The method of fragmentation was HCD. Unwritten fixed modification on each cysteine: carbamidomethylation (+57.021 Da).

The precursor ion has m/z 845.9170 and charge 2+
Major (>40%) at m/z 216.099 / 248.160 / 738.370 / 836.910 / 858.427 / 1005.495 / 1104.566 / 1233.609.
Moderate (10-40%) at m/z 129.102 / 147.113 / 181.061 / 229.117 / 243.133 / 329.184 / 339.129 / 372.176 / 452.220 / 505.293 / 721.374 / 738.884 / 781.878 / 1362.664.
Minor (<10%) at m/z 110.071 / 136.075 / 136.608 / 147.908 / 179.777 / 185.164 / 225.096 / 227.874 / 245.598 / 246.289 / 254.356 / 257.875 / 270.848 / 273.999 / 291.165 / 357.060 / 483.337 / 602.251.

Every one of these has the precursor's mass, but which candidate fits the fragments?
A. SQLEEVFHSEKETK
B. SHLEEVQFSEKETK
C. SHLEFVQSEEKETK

Candidate A, SQLEEVFHSEKETK.

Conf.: 0.99
Assigned peaks:
216.099	b2+
858.427	y7+
1005.495	y8+
1233.609	y10+
1104.566	y9+
836.910	precursor-H2O++
248.160	y2+
738.370	y12++
129.102	y1-H2O+
721.374	y6+
1362.664	y11+
329.184	b3+
372.176	internal-LEE
229.117	internal-EV
243.133	internal-LE
505.293	y4+
147.113	y1+
110.071	H immonium
225.096	internal-HS